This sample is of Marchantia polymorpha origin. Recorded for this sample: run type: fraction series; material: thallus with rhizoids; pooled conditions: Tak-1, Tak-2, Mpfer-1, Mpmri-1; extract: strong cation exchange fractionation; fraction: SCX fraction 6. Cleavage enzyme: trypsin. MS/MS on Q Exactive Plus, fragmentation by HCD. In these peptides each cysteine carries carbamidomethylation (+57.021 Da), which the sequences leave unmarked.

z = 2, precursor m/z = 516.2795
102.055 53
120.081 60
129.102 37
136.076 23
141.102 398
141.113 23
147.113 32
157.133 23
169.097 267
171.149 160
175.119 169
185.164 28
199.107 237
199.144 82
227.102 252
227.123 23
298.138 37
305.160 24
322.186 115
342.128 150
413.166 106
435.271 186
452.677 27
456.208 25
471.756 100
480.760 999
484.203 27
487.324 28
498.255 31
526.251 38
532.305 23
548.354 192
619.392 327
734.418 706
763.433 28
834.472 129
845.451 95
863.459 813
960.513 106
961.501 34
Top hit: APEDALLFR (0.99)
Mods: none | Chemical formula: C47H74N12O14 | Calculated mass: 1030.5447 Da | Mass error: -0.3 ppm | Bond coverage: 8 of 8
Labelled peaks: imm(E) = 102.055, imm(F) = 120.081, a2 = 141.102, b2 = 169.097, y1 = 175.119, int(PE-CO) = 199.107, int(PE) = 227.102, b3 = 298.138, y2-NH3 = 305.160, y2 = 322.186, int(PED) = 342.128, b4 = 413.166, y3 = 435.271, a5 = 456.208, y8-H2O++ = 471.756, y8++ = 480.760, b5 = 484.203, int(PEDAL) = 526.251, y4 = 548.354, y5 = 619.392, y6 = 734.418, y7-H2O = 845.451, y7 = 863.459, y8 = 960.513